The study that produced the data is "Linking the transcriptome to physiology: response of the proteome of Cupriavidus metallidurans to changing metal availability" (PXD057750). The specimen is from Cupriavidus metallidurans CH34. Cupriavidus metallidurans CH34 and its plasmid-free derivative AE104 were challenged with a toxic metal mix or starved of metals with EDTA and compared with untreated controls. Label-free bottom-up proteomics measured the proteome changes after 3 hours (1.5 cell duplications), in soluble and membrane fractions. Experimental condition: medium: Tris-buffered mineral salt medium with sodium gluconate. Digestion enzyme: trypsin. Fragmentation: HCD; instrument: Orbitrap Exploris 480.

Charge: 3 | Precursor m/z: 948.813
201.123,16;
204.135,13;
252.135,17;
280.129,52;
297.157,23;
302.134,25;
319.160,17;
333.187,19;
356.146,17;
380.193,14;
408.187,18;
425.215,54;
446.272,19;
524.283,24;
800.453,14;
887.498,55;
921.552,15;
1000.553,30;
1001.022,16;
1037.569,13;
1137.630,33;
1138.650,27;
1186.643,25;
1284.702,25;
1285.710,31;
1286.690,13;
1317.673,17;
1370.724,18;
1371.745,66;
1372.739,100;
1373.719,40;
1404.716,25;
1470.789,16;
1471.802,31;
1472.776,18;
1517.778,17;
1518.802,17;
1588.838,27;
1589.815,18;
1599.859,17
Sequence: AFQGVDTGTEHLALSMGEISGENLLVR
Match confidence: 90%
PTMs: none
Elemental formula: C122H198N34O42S
Share of listed intensity explained: 17%
Source protein: GTP cyclohydrolase-2 (ribA, Q1LRZ6)
Stretches of unproven order: A1-L12, G17-I19, G21-R27
What each peak is: y7+ 800.45; y8+ 887.50; y11+ 1186.64; y12+ 1317.67; y13+ 1404.72; y14+ 1517.78; y15+ 1588.84